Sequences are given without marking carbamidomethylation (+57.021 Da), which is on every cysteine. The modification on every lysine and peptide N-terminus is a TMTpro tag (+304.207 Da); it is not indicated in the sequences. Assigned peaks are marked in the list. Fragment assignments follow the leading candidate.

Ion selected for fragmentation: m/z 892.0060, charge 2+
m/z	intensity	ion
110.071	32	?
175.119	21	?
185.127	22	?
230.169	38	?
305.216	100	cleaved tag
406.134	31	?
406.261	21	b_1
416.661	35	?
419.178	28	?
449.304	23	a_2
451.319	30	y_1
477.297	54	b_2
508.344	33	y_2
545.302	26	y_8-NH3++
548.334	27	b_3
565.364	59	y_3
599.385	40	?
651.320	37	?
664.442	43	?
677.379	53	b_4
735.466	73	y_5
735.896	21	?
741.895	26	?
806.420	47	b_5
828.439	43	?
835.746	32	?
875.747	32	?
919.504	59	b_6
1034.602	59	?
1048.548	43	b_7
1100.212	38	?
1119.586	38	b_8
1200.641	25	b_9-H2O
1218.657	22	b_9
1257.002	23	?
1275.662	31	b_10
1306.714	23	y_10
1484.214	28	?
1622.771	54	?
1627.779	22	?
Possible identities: {"TAAEEIEAVGGK": "99%"}
Elemental formula: C65[13C]14H133N15[15N]4O26
Monoisotopic mass: 1782.0020 Da
Error: -2.6 ppm
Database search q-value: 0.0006
Taxon: Homo sapiens
Measured neutral mass: 1781.997 Da
Order not fixed by the main ion series: none

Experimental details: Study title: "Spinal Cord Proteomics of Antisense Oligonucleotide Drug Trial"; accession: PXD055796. The material is from Homo sapiens. Sample details: run type: fraction series; material: spinal cord tissue; extract: high-pH reversed-phase peptide fraction; fraction: 55. The peptides result from digestion with trypsin. Instrument and fragmentation method: Orbitrap Astral, HCD.